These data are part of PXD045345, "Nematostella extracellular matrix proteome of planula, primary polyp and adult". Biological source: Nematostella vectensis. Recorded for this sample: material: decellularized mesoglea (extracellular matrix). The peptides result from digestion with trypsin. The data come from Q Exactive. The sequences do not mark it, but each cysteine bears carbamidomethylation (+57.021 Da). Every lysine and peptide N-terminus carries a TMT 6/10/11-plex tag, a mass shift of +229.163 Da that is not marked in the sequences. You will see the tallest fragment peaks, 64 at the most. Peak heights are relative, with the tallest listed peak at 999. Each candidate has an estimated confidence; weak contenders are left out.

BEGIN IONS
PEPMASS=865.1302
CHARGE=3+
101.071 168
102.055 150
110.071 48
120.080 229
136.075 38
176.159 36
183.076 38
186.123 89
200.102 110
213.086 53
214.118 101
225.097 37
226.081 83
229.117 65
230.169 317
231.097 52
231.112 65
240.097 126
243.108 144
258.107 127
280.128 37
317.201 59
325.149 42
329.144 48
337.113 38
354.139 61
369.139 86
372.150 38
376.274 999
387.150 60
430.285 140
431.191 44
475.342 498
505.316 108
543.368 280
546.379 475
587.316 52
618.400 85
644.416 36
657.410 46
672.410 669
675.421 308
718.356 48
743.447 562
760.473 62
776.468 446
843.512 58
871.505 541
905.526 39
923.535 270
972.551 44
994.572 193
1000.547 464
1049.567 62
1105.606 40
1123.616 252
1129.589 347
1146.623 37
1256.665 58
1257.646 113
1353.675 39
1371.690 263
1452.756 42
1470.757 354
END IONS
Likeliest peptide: SLLEAQEEQNVEAFTEAVK
ID confidence: near certain
Other candidates: none
Modifications: only the fixed ones
Formula: C108[13C]8H187N25[15N]2O39
Monoisotopic mass: 2592.3689 Da
Matched intensity: 90%
Bonds covered: 18 of 18
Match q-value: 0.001
Protein match: Alpha-soluble NSF attachment protein (NEMVEDRAFT_v1g174745, A7SV93)
Residues: 243-261
Ions assigned:
* 376.274 = y1
* 475.342 = y2
* 546.379 = y3
* 675.421 = y4
* 776.468 = y5
* 923.535 = y6
* 994.572 = y7
* 1123.616 = y8
* 317.201 = b1
* 430.285 = b2
* 543.368 = b3
* 672.410 = b4
* 743.447 = b5
* 871.505 = b6
* 1000.547 = b7
* 1129.589 = b8
* 1257.646 = b9
* 1371.690 = b10
* 1470.757 = b11
* 657.410 = y4-H2O
* 905.526 = y6-H2O
* 1105.606 = y8-H2O
* 1353.675 = b10-H2O
* 1452.756 = b11-H2O
* 644.416 = a4
* 843.512 = a6
* 972.551 = a7
* 186.123 = internal NV-CO
* 200.102 = internal AQ
* 213.086 = internal TE-H2O
* 214.118 = internal NV
* 229.117 = internal VE
* 231.097 = internal TE
* 240.097 = internal QE-H2O
* 243.108 = internal QN
* 258.107 = internal QE
* 329.144 = internal EAQ
* 354.139 = internal EQN-H2O
* 369.139 = internal QEE-H2O
* 372.150 = internal EQN
* 387.150 = internal QEE
* 101.071 = imm Q
* 102.055 = imm E
* 120.080 = imm F
* 230.169 = tag ion